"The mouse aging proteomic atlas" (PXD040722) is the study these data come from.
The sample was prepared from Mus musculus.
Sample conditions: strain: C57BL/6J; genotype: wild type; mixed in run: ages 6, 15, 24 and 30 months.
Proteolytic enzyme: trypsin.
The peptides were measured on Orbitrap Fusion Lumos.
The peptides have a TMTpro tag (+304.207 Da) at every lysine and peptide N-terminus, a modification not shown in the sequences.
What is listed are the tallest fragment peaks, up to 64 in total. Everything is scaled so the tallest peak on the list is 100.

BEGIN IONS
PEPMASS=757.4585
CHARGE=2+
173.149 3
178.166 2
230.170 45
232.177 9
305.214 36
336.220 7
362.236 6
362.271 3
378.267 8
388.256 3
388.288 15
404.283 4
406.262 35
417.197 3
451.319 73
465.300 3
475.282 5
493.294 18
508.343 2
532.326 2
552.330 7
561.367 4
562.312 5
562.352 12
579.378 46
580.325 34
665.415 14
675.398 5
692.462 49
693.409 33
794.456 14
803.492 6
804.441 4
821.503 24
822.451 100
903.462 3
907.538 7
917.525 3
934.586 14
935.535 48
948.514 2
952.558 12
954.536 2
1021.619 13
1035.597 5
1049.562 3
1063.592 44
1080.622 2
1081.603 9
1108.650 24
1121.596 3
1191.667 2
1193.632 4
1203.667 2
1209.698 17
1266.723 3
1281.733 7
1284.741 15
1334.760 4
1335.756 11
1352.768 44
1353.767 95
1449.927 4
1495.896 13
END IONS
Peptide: TSSLELQK (prob. 0.99)
PTMs: only the fixed ones
Mass error: +1.1 ppm
Matched intensity: 66%
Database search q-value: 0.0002
Source protein: Cingulin-like protein 1 (Cgnl1, Q6AW69)
Species: Mus musculus
Neutral mass: 1512.902 Da
Residues whose order the peaks leave open: none
Peaks accounted for: b5 (822.451); y1 (451.319); y3 (692.462); b6 (935.535); y2 (579.378); b7 (1063.592); tag ion (305.214); b1 (406.262); b3 (580.325); b4 (693.409); y7 (1108.650); y4 (821.503); b2 (493.294); a4 (665.415); y5 (934.586); a5 (794.456); y6 (1021.619); y2-NH3 (562.352); a1 (378.267); a6 (907.538); a3 (552.330); y4-H2O (803.492); b4-H2O (675.398); a7 (1035.597); b3-H2O (562.312); b2-H2O (475.282); y2-H2O (561.367); b5-H2O (804.441); b6-H2O (917.525); a2 (465.300); SSLE internal (417.197)